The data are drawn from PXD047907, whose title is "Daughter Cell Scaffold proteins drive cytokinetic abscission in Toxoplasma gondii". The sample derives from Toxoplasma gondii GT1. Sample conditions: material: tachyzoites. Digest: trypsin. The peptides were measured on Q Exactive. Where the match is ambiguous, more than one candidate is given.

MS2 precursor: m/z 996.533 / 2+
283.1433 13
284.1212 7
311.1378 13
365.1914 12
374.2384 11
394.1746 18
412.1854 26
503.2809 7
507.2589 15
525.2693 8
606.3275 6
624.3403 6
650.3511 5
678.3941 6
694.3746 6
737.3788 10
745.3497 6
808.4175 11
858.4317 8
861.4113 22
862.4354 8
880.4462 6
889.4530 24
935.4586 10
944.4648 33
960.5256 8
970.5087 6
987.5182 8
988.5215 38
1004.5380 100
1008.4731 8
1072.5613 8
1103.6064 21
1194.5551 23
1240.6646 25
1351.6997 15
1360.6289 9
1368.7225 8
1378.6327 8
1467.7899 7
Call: FYTLVQHVPVASFENLK (0.99)
From protein: Ribosomal protein RPL31 (TGGT1_266070, A0A125YYY2) | Position in protein: 97-113 | Taxon: Toxoplasma gondii | Neutral mass: 1991.051 Da
Marked peaks:
1004.54: y9
988.52: b8
412.19: b3
1240.66: y11
889.45: b7
1103.61: y10
394.17: b3-H2O
1351.70: y12-NH3
507.26: b4-H2O
311.14: b2
283.14: a2
365.19: internal-VQH
808.42: y7
374.24: y3
737.38: y6
987.52: p-H2O(2+)
1368.72: y12
525.27: b4
960.53: a8
1467.79: y13
503.28: y4
624.34: b5
970.51: b8-H2O
606.33: b5-H2O
650.35: y5